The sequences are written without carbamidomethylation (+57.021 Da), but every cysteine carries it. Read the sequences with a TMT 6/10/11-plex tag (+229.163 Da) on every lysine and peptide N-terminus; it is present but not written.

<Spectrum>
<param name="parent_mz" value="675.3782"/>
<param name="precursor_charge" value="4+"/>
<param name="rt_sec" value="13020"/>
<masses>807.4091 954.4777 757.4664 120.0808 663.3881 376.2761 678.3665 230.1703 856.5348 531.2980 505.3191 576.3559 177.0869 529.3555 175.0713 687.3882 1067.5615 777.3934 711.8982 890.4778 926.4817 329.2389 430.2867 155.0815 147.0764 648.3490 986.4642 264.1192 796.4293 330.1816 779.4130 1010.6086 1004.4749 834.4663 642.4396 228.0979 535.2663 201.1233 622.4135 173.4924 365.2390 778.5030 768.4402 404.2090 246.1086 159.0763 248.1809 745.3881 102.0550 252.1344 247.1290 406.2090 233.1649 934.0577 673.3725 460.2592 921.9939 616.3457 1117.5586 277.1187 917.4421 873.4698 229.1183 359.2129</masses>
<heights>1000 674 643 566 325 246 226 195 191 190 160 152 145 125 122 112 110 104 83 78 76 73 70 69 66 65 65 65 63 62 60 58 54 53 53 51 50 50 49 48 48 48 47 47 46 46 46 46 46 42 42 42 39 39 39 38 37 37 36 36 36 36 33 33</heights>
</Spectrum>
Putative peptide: VTVLDVPGPPGPIEISNVSAEK, carrying a sodium ion in place of a proton (+21.982 Da) at an undetermined site
Confidence: 0.90
Measured neutral mass: 2697.484 Da
Fragment annotation:
- y1, 376.2761
- y2, 505.3191
- y3, 576.3559
- y4, 663.3881
- y13++, 796.4293
- y15++, 873.4698
- y16++, 921.9939
- b1, 329.2389
- b2, 430.2867
- b3, 529.3555
- b4, 642.4396
- b5, 757.4664
- b6, 856.5348
- b8, 1010.6086
- internal PGP, 252.1344
- internal PGPPG, 406.2090
- immonium E, 102.0550
- whole tag, 230.1703

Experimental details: The sample under study is from Sus scrofa domesticus. The sample: strain: Large White; material: myocardial tissue. Peptides were produced with trypsin as the protease. Fragment spectra were generated by HCD and measured on Orbitrap Fusion.